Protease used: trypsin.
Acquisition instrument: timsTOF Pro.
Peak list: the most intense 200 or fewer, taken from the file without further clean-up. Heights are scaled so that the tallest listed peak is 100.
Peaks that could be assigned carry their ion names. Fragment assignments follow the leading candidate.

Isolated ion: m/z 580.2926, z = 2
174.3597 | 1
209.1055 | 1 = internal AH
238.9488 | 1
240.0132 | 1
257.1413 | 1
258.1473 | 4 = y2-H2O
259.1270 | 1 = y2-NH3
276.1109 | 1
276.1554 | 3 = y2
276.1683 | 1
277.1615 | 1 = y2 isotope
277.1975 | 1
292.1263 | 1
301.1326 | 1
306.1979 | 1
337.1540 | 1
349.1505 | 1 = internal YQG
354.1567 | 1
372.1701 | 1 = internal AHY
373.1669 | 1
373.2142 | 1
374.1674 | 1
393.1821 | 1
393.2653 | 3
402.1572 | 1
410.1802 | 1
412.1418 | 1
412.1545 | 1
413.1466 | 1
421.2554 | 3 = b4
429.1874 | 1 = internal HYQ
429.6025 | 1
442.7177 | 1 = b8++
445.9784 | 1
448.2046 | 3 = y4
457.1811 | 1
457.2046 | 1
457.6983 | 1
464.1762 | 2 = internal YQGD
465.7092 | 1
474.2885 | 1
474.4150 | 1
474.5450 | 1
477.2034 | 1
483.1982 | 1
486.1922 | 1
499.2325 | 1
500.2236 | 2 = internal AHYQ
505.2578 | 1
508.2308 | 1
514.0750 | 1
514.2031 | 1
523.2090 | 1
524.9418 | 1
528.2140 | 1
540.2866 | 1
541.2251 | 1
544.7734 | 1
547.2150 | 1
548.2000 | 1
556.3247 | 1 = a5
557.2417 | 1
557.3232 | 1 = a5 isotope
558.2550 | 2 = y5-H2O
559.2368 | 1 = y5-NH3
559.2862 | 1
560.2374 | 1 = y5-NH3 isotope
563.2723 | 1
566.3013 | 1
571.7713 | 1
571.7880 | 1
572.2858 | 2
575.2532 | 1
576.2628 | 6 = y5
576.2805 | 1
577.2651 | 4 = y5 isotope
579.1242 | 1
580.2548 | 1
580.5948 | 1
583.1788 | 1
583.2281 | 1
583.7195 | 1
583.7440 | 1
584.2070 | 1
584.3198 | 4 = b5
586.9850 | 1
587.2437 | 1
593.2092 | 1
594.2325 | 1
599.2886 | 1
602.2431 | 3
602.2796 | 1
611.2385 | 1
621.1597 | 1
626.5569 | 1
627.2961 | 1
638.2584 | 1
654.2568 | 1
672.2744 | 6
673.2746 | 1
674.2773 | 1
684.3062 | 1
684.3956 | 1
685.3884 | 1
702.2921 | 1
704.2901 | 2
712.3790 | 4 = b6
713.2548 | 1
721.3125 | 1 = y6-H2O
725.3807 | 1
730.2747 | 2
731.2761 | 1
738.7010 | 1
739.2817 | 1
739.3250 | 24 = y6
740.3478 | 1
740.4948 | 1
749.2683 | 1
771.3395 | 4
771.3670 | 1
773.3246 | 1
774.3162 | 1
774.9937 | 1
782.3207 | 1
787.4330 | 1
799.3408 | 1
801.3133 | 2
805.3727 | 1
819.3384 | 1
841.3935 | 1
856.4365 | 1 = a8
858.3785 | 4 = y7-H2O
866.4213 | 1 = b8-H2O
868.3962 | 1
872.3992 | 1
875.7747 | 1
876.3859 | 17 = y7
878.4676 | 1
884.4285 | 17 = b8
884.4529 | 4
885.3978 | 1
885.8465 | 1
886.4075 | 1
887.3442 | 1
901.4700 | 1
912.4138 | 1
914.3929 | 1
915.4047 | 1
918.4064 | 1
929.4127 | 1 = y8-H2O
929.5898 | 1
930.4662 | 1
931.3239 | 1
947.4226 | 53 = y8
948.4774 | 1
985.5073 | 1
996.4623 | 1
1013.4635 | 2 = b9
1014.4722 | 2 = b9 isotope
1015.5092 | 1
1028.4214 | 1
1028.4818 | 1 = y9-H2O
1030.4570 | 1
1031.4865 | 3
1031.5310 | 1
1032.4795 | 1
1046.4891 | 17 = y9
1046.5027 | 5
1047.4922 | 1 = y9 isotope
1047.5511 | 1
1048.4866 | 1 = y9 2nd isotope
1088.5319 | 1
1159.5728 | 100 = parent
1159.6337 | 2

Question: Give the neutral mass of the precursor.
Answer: 1158.571 Da, from (m/z − 1.00728) × 2.

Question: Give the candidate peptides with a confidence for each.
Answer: IVAHYQGDEK (confidence 99%)

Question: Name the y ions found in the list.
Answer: y2, y4, y5, y6, y7, y8 and y9.

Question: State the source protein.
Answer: Complement 4B (Chido blood group) (LOC110506677, A0A8K9V0M4, Oncorhynchus mykiss), residues 202 to 211 (not unique: other genes encoding it, 10).

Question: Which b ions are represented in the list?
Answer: b4, b5, b6, b8 and b9.

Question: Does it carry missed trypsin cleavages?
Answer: None were missed.